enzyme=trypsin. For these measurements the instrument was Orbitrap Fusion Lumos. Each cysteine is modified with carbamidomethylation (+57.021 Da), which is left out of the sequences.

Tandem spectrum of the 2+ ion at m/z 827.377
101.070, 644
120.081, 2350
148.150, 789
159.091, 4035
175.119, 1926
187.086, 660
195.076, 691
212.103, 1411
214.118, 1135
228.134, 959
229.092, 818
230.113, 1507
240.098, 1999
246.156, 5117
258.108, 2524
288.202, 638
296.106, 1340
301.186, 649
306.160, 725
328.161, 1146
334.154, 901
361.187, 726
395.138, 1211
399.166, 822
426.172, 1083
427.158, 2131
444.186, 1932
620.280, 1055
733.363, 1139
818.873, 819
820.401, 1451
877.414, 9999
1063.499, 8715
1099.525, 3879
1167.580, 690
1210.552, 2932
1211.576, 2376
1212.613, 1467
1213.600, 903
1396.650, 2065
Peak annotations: 101.070 [a1] | 120.081 [imm. F] | 159.091 [imm. W] | 175.119 [y1] | 230.113 [a2] | 240.098 [b2-H2O] | 246.156 [y2] | 258.108 [b2] | 306.160 [int WF-CO] | 334.154 [int WF] | 361.187 [y3] | 426.172 [b3-H2O] | 427.158 [b3-NH3] | 444.186 [b3] | 620.280 [y5] | 733.363 [y6] | 818.873 [precursor-NH3++] | 820.401 [y7] | 877.414 [y8] | 1063.499 [y9] | 1210.552 [y10] | 1396.650 [y11]
Peptide call: QEWFWGSIQMDAR
Confidence: near certain
Also possible: nothing close
Calculated mass: 1652.7406 Da | Matched intensity: 72% | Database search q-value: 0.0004 | Order not shown by the fragments: Q1-E2, Q9-M10